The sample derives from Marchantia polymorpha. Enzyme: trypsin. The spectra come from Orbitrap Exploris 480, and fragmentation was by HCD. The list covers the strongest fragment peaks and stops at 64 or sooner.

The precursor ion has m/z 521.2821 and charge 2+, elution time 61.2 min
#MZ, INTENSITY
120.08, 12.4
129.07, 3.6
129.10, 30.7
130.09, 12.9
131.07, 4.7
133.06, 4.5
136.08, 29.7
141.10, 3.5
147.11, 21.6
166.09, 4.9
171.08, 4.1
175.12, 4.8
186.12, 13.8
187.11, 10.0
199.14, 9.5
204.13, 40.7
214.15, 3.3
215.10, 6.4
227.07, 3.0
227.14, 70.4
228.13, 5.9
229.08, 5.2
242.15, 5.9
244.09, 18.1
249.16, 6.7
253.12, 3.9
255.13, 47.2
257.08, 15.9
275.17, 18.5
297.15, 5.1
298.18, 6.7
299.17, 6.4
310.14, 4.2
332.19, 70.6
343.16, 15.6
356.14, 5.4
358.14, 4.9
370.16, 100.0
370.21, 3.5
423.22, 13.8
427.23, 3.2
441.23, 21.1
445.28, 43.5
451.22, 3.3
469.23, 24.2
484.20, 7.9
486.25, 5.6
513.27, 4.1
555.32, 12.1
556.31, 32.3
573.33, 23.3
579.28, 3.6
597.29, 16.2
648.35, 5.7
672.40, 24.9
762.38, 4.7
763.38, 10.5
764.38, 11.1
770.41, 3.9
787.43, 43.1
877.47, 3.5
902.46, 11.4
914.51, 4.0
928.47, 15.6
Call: (+26)-LDDVQIGAGK (high)
PTMs: an acetaldehyde adduct on the N-terminus
Precursor error: -0.6 ppm
Protein's organism: Marchantia polymorpha
Precursor neutral mass: 1040.550 Da
Residues the ladder does not order: none
Peaks accounted for: y1+ +K (147.11), y2+ +G (204.13), y3+ +A (275.17), y4+ +G (332.19), y5+ +I (445.28), y6+ +Q (573.33), y7+ +V (672.40), y8+ +D (787.43), y9+ +D (902.46), b2+ +(+26)-LD (255.13), b3+ +D (370.16), b4+ +V (469.23), b5+ +Q (597.29), y1-H2O+ (129.10), y1-NH3+ (130.09), y2-H2O+ (186.12), y2-NH3+ (187.11), y6-NH3+ (556.31), y8-NH3+ (770.41), b4-H2O+ (451.22), b5-H2O+ (579.28), a2+ (227.14), a4+ (441.23), internal-GA (129.07), internal-QI-CO (214.15), internal-DV (215.10), internal-QI (242.15), internal-QIG (299.17), internal-DVQ (343.16), internal-QIGA (370.21)